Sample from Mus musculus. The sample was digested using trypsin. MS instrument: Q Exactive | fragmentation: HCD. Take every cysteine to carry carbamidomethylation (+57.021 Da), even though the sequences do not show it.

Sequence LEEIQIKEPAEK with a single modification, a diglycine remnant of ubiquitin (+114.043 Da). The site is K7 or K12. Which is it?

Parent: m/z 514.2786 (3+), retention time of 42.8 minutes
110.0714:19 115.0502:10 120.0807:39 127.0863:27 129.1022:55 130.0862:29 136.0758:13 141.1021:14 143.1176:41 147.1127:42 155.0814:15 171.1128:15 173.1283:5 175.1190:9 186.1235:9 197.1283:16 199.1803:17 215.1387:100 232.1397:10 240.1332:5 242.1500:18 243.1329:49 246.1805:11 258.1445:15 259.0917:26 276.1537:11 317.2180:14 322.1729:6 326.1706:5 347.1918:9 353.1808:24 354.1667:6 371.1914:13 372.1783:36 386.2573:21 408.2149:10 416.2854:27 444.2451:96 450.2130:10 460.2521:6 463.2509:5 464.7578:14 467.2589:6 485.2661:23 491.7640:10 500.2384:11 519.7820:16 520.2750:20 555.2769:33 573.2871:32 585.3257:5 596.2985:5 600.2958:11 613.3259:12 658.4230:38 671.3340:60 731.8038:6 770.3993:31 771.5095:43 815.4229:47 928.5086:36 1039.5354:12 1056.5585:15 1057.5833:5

ion(s): y1+ at 147.1127, y4+ at 444.2451 and y5+ at 573.2871 | fits: K7 | does not fit: K12. The modified site is K7, giving LEEIQIK[GG]EPAEK.

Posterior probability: 0.99
Assigned peaks: 129.10 y1-H2O+ | 130.09 y1-NH3+ | 147.11 y1+ | 215.14 a2+ | 242.15 int. IQ | 243.13 b2+ | 258.14 y2-H2O+ | 259.09 int. EE | 276.15 y2+ | 347.19 y3+ | 353.18 int. EIQ-H2O | 354.17 b3-H2O+ | 371.19 int. EIQ | 372.18 b3+ | 408.21 y6++ | 444.25 y4+ | 464.76 y7++ | 485.27 b4+ | 519.78 y8-H2O++ | 520.28 y8-NH3++ | 555.28 y5-H2O+ | 573.29 y5+ | 585.33 y9++ | 596.30 b5-NH3+ | 613.33 b5+ | 815.42 y6+ | 928.51 y7+ | 1039.54 y8-NH3+ | 1056.56 y8+